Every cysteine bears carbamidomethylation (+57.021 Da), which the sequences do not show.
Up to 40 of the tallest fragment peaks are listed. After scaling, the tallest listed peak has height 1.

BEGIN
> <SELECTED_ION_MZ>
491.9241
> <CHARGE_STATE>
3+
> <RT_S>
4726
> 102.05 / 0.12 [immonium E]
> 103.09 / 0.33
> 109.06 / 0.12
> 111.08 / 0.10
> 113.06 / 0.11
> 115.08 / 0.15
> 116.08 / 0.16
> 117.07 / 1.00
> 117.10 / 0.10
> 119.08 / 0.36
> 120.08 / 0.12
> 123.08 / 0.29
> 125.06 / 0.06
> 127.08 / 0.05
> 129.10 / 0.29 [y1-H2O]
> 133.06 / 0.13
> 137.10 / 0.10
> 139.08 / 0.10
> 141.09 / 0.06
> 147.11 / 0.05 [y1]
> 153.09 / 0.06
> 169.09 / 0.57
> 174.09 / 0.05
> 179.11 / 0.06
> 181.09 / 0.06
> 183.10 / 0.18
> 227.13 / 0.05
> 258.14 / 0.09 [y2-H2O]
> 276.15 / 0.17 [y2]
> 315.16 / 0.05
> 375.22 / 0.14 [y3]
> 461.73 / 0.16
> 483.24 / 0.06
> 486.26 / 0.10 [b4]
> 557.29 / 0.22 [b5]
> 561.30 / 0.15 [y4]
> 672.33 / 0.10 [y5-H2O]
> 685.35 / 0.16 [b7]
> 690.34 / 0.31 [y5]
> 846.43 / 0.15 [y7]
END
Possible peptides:
#1 KDLEAAGVEWVEK, 99%
Formula: C66H104N16O22
Bond coverage: 9 of 12
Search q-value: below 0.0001
Protein match: ABM domain-containing protein (CHLRE_03g196550v5, A0A2K3DYN5)
Organism: Chlamydomonas reinhardtii

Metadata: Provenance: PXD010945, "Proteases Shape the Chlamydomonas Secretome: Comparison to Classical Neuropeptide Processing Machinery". Organism of origin: Chlamydomonas reinhardtii. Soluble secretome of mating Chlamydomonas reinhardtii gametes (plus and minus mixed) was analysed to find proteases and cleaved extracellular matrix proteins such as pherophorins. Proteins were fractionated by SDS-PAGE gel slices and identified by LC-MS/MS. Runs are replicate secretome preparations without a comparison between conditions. Proteins were subjected to digestion with trypsin. The experiment used Orbitrap Fusion as its mass spectrometer.